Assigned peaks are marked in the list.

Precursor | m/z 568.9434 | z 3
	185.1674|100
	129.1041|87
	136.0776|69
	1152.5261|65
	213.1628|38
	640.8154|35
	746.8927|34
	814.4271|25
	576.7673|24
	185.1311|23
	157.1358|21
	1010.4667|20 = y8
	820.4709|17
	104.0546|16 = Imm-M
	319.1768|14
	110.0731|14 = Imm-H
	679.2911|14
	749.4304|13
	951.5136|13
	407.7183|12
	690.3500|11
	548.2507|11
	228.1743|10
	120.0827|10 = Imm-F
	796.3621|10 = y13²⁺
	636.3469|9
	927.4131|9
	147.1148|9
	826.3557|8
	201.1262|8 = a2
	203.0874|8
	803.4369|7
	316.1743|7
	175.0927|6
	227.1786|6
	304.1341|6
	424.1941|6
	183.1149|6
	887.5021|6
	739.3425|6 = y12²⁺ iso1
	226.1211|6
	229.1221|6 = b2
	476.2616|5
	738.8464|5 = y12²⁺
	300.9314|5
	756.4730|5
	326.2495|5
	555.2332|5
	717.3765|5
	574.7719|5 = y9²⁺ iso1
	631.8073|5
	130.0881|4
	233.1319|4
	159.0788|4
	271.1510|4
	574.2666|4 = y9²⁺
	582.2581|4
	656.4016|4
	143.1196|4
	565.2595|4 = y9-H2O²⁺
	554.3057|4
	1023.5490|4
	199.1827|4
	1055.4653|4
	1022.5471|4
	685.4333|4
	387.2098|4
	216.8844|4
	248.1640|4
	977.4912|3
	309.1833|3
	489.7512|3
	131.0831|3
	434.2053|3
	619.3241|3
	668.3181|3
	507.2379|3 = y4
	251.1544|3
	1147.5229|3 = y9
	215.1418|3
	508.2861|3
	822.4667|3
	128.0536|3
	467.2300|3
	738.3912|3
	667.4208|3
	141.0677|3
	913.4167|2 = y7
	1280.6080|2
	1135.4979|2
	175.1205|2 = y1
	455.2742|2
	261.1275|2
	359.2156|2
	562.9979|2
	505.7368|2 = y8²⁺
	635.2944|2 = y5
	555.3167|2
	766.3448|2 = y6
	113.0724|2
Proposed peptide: LDDTIHPFMQSMNR
Confidence in the match: 0.90
Runners-up: none close
Formula: C72H113N21O23S2
Measured neutral mass: 1703.808 Da
Order not shown by the fragments: D3-I5, S11-N13
Looks chimeric with: VILVKPQTFMNDSGR [z=3] - b2 213.1628, y3 319.1768, b3 326.2495, y4 434.2053, y5 548.2507, y6 679.2911, y7 826.3557, y8 927.4131, y9 1055.4653, y10 1152.5261

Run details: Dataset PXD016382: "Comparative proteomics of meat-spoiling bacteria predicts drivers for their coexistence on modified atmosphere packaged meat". Experimental condition: material: bacterial cells; medium: meat simulation medium; time: exponential growth phase. The peptides come from proteins digested with trypsin. Instrument = Q Exactive HF-X; fragmentation = HCD.